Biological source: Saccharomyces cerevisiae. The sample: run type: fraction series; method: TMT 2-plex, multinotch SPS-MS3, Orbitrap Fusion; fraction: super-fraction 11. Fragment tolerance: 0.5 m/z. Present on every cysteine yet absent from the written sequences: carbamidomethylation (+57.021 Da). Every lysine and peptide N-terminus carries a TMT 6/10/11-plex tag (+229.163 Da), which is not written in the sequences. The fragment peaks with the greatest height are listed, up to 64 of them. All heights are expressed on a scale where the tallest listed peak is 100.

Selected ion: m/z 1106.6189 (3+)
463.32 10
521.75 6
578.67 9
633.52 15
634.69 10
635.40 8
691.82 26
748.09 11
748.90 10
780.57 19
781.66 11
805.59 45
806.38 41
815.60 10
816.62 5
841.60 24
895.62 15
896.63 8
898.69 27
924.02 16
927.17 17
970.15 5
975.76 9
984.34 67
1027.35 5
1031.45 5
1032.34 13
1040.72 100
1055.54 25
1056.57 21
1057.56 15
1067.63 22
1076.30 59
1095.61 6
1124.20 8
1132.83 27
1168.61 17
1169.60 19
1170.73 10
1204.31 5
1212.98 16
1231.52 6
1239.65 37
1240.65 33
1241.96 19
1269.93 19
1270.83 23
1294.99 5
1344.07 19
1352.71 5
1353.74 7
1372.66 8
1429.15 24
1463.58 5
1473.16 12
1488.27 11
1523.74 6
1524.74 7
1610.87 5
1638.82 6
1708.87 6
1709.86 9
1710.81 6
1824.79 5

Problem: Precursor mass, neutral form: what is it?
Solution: By the relation M = (m/z − 1.00728) × 3, M is 3316.835 Da.

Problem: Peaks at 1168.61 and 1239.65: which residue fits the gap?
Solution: Observed difference: 71.04. Matching residue: alanine (A). Residue mass: 71.04.

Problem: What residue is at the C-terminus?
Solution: K (lysine).

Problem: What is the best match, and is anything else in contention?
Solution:
- DLKPENILLDANGNIALCDFGLSK (99%)

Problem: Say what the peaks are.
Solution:
  463.32 y2
  633.52 y4
  780.57 y5
  1055.54 y7
  1168.61 y8
  1239.65 y9
  1352.71 y10
  1523.74 y12
  1708.87 y14
  815.60 b3
  578.67 b6(2+)
  691.82 b8(2+)
  748.09 b9(2+)
  805.59 b10(2+)
  1269.93 b19(2+)
  895.62 y6 or b4-NH3
  781.66 y5 isotope
  816.62 b3 isotope
  1056.57 y7 isotope
  1240.65 y9 isotope

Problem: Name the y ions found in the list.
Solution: y2, y4, y5, y7, y8, y9, y10, y12 and y14.